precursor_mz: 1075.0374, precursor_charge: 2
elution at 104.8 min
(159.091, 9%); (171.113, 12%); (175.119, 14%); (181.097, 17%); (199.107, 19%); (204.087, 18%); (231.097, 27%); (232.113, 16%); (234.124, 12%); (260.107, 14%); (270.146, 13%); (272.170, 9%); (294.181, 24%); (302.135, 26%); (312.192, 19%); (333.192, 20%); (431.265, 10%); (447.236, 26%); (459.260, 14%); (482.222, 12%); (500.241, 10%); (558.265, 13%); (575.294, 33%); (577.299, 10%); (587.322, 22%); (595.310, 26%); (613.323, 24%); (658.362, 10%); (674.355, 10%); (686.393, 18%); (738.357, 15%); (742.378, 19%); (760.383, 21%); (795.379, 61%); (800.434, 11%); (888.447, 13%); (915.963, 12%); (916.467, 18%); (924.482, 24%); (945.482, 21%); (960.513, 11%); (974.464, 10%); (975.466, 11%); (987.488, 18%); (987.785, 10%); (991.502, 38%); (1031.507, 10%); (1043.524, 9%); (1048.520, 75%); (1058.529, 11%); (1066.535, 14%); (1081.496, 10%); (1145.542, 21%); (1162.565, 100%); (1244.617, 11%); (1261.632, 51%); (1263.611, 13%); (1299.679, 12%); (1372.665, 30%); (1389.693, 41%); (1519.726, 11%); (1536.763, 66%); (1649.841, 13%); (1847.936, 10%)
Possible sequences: {"TEAPTLFQVNGPVGYQNWK": 0.99}
Modifications: none; Chemical formula: C99H145N25O29; Monoisotopic mass: 2148.0640 Da; Observed mass: 2148.060 Da
Peak assignments: 159.091 -> imm. W, 171.113 -> int. PT-CO, 181.097 -> int. PT-H2O, 199.107 -> int. PT, 231.097 -> b2, 270.146 -> int. APT, 294.181 -> int. PTL-H2O, 302.135 -> b3, 312.192 -> int. PTL, 333.192 -> y2, 447.236 -> y3, 459.260 -> int. PTLF, 482.222 -> b5-H2O, 500.241 -> b5, 558.265 -> y4-NH3, 575.294 -> y4, 587.322 -> int. PTLFQ, 595.310 -> b6-H2O, 613.323 -> b6, 738.357 -> y5, 742.378 -> b7-H2O, 760.383 -> b7, 795.379 -> y6, 888.447 -> b8, 915.963 -> y16-NH3 2+, 916.467 -> y16-NH3 2+ M+1, 924.482 -> y16 2+, 974.464 -> y8-NH3, 975.466 -> y8-NH3 M+1, 991.502 -> y8, 1048.520 -> y9, 1066.535 -> prec-NH3 2+, 1145.542 -> y10-NH3, 1162.565 -> y10, 1244.617 -> y11-NH3, 1261.632 -> y11, 1372.665 -> y12-NH3, 1389.693 -> y12, 1519.726 -> y13-NH3, 1536.763 -> y13, 1649.841 -> y14, 1847.936 -> y16

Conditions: The peptides result from digestion with trypsin.